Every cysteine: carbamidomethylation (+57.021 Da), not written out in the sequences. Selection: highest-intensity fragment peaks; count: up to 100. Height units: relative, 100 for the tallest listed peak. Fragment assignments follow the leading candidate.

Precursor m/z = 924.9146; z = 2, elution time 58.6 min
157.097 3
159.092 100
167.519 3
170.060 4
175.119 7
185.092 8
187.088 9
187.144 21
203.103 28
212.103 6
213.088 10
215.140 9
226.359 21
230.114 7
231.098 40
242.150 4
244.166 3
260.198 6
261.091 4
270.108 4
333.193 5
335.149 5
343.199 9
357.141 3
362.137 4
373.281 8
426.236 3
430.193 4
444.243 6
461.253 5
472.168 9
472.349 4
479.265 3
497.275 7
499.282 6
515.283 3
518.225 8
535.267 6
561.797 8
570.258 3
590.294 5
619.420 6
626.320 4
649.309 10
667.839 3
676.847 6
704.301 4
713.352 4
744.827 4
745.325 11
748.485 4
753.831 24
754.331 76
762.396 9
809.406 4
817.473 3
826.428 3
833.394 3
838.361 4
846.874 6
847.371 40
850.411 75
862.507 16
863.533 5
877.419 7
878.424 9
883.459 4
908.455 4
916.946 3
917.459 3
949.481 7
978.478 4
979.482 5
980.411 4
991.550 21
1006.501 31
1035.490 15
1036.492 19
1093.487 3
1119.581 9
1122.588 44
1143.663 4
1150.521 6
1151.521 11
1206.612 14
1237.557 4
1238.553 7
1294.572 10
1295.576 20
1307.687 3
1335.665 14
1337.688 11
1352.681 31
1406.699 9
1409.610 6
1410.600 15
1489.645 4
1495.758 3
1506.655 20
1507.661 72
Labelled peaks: {"175.119": "y1 +R", "335.149": "y2 +C", "535.267": "y4 +SL", "649.309": "y5 +N", "762.396": "y6 +I", "877.419": "y7 +D", "978.478": "y8 +T", "1035.490": "y9 +G", "1150.521": "y10 +D", "1237.557": "y11 +S", "1294.572": "y12 +G", "1409.610": "y13 +D", "1506.655": "y14 +P", "753.831": "y14 2+", "846.874": "y15 2+ +W", "157.097": "b2 +GV", "1489.645": "y14-NH3", "744.827": "y14-H2O 2+", "745.325": "y14-NH3 2+", "838.361": "y15-NH3 2+", "270.108": "internal PDG", "357.141": "internal PDGS", "430.193": "internal DINS", "472.168": "internal PDGSD", "159.092": "Imm-W", "1036.492": "y9 M+1"}
Top hit: GVWPDGSDGTDINSLCR (0.99)
Mods: only the fixed ones
Formula: C76H117N23O29S
Precursor mass error: +2.1 ppm
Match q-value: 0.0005
Precursor neutral mass: 1847.815 Da
Specificity: one end was not made by the enzyme

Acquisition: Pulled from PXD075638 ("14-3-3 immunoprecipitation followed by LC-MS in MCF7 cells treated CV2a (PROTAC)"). The sample was sourced from Homo sapiens. Conditions of this sample: strain: MCF7; material: cells; extract: pan-14-3-3 immunoprecipitation. Protein cleavage by trypsin. The fragmentation method was HCD, and the measurements were made on Orbitrap Exploris 480.